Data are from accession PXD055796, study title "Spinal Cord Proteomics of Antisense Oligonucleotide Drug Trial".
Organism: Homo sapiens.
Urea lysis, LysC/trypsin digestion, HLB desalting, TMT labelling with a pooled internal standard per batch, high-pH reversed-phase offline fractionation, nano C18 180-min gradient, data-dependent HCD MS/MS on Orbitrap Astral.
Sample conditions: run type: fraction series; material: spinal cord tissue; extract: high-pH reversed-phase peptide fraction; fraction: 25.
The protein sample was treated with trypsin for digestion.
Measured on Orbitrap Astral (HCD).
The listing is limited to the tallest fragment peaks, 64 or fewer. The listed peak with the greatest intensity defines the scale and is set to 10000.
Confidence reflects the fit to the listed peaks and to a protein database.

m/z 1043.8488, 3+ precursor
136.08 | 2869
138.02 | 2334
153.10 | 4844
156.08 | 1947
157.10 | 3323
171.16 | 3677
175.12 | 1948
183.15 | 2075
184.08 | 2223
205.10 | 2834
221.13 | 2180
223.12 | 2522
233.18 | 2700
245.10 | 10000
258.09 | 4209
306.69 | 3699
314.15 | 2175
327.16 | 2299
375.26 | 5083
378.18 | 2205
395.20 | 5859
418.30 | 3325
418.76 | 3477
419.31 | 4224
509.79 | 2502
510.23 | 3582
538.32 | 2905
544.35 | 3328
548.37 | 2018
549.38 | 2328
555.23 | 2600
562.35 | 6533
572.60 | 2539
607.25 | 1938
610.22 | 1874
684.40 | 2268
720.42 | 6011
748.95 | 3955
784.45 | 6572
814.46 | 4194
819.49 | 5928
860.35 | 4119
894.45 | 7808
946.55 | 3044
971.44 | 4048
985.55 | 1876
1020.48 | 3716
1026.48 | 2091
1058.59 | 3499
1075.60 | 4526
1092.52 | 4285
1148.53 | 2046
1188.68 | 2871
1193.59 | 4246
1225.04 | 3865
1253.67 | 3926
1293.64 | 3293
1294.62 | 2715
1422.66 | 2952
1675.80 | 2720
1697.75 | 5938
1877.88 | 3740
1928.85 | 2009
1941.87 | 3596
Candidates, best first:
1. [TMTpro]-AVSTGVQAGIPM[Oxidation]PC[Carbamidomethyl]FTTALSFYDGYR	90%
Formula: C134[13C]7H214N32[15N]2O42S2
Calculated mass: 3128.5272 Da
Intensity explained: 33%
Cleavages seen: 11 of 25
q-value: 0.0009
Source protein: 6-phosphogluconate dehydrogenase, decarboxylating (PGD, P52209)
Residues: 409-434
Protein's organism: Homo sapiens
Neutral mass: 3128.525 Da
What each peak is:
- imm. Y, 136.08
- y1, 175.12
- y3-NH3, 378.18
- y3, 395.20
- y4, 510.23
- b3-H2O, 544.35
- b3, 562.35
- PC[Carbamidomethyl]FTT internal, 607.25
- b5, 720.42
- b6, 819.49
- y16++, 971.44
- y8, 1020.48
- b9-NH3, 1058.59
- b9, 1075.60
- b10, 1188.68
- y11, 1293.64
- y12-H2O, 1422.66
- y14, 1697.75
- y16, 1941.87